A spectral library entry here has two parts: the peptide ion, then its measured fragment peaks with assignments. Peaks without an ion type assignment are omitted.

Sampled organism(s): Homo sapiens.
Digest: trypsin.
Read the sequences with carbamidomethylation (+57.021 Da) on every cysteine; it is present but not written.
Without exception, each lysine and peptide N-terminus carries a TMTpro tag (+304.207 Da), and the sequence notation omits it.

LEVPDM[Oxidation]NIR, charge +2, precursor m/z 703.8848
112.087 / 30 (immonium R-NH3)
158.092 / 56 (y1-NH3)
175.119 / 327 (y1)
271.176 / 71 (y2-NH3)
288.203 / 69 (y2)
305.214 / 104 (intact tag)
360.122 / 45 (internal PDM[Oxidation])
385.219 / 59 (y3-NH3)
390.303 / 109 (a1)
402.246 / 101 (y3)
418.298 / 213 (b1)
474.165 / 28 (internal PDM[Oxidation]N)
485.283 / 1000 (y4-CH4SO)
519.346 / 47 (a2)
547.341 / 439 (b2)
549.281 / 93 (y4)
600.311 / 17 (y5-CH4SO)
618.414 / 119 (a3)
646.409 / 421 (b3)
697.362 / 175 (y6-CH4SO)
761.358 / 18 (y6)
796.431 / 237 (y7-CH4SO)
830.493 / 30 (a5)
858.488 / 170 (b5)
860.426 / 15 (y7)
925.474 / 98 (y8-CH4SO)
941.526 / 19 (b6-CH4SO)
1055.568 / 38 (b7-CH4SO)
Match confidence: confident

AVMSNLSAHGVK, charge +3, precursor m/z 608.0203
104.053 / 107 (immonium M)
110.072 / 1000 (immonium H)
167.093 / 31 (internal HG-CO)
181.108 / 46 (internal AH-CO)
184.072 / 16 (internal SN-H2O)
195.088 / 123 (internal HG)
200.139 / 14 (internal NL-CO)
202.082 / 53 (internal SN)
203.121 / 12 (internal VM-CO)
209.103 / 64 (internal AH)
228.134 / 11 (internal NL)
231.116 / 14 (internal VM)
266.125 / 38 (internal AHG)
272.160 / 11 (internal LSA)
278.125 / 19 (internal SAH-H2O)
294.156 / 38 (internal HGV)
296.136 / 21 (internal SAH)
305.215 / 102 (intact tag)
315.112 / 12 (internal MSN-H2O)
315.165 / 12 (internal SNL)
333.122 / 13 (internal MSN)
348.257 / 57 (a1)
353.158 / 18 (internal SAHG)
376.252 / 248 (b1)
447.325 / 30 (a2)
451.320 / 335 (y1)
475.320 / 353 (b2)
550.388 / 107 (y2)
578.365 / 17 (a3)
606.361 / 244 (b3)
636.836 / 17 (b10++)
665.402 / 11 (a4)
675.382 / 76 (b4-H2O)
693.393 / 119 (b4)
726.458 / 18 (y4-H2O)
744.468 / 207 (y4)
779.438 / 25 (a5)
789.425 / 45 (b5-H2O)
807.435 / 257 (b5)
815.508 / 30 (y5)
892.525 / 17 (a6)
902.539 / 34 (y6)
920.520 / 64 (b6)
989.540 / 45 (b7-H2O)
1007.552 / 63 (b7)
1060.576 / 33 (b8-H2O)
1078.588 / 22 (b8)
Match confidence: confident

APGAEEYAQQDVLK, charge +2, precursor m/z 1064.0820
136.075 / 68 (immonium Y)
155.082 / 44 (internal PG)
226.119 / 40 (internal PGA)
305.214 / 332 (intact tag)
348.257 / 367 (a1)
355.162 / 118 (internal PGAE)
376.252 / 1000 (b1)
443.191 / 14 (internal AQQD)
451.320 / 452 (y1)
484.203 / 85 (internal PGAEE)
493.192 / 14 (internal AEEY)
530.327 / 54 (b3)
564.404 / 228 (y2)
573.371 / 38 (a4)
601.362 / 58 (b4)
647.267 / 80 (internal PGAEEY)
663.472 / 160 (y3)
730.407 / 90 (b5)
778.500 / 104 (y4)
859.444 / 103 (b6)
888.557 / 12 (y5-H2O)
889.536 / 18 (y5-NH3)
906.564 / 46 (y5)
1016.614 / 12 (y6-H2O)
1022.515 / 62 (b7)
1034.617 / 29 (y6)
1093.558 / 48 (b8)
1105.665 / 42 (y7)
1221.610 / 14 (b9)
1597.824 / 18 (y11)
Match confidence: confident

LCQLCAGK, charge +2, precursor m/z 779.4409
101.071 / 21 (immonium Q)
232.075 / 20 (internal CA)
242.150 / 21 (internal QL)
274.122 / 36 (internal LC)
289.096 / 277 (internal CQ)
305.214 / 843 (intact tag)
390.303 / 652 (a1)
402.181 / 197 (internal CQL)
418.299 / 1000 (b1)
451.320 / 401 (y1)
508.341 / 664 (y2)
550.334 / 176 (a2)
562.211 / 39 (internal CQLC)
578.329 / 490 (b2)
579.379 / 462 (y3)
678.393 / 272 (a3)
706.388 / 823 (b3)
721.396 / 23 (y4-H2O)
739.409 / 650 (y4)
791.477 / 230 (a4)
819.472 / 473 (b4)
852.494 / 366 (y5)
951.508 / 177 (a5)
963.526 / 74 (y6-NH3)
979.503 / 394 (b5)
980.549 / 95 (y6)
1022.545 / 45 (a6)
1050.541 / 211 (b6)
1107.561 / 131 (b7)
1123.552 / 28 (y7-NH3)
1140.583 / 251 (y7)
Match confidence: confident

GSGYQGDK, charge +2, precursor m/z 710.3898
136.076 / 60 (immonium Y)
193.097 / 15 (internal GY-CO)
221.092 / 11 (internal GY)
292.129 / 14 (internal YQ)
305.214 / 421 (intact tag)
334.241 / 39 (a1)
362.236 / 337 (b1)
421.273 / 116 (a2)
449.268 / 210 (b2)
451.320 / 1000 (y1)
478.296 / 30 (a3)
488.279 / 24 (b3-H2O)
506.289 / 260 (b3)
566.347 / 123 (y2)
623.369 / 487 (y3)
641.358 / 425 (a4)
651.344 / 11 (b4-H2O)
669.353 / 384 (b4)
733.416 / 40 (y4-H2O)
734.399 / 117 (y4-NH3)
751.425 / 176 (y4)
769.418 / 124 (a5)
797.412 / 423 (b5)
854.433 / 127 (b6)
914.491 / 75 (y5)
969.460 / 506 (b7)
971.512 / 114 (y6)
1058.547 / 98 (y7)
Match confidence: confident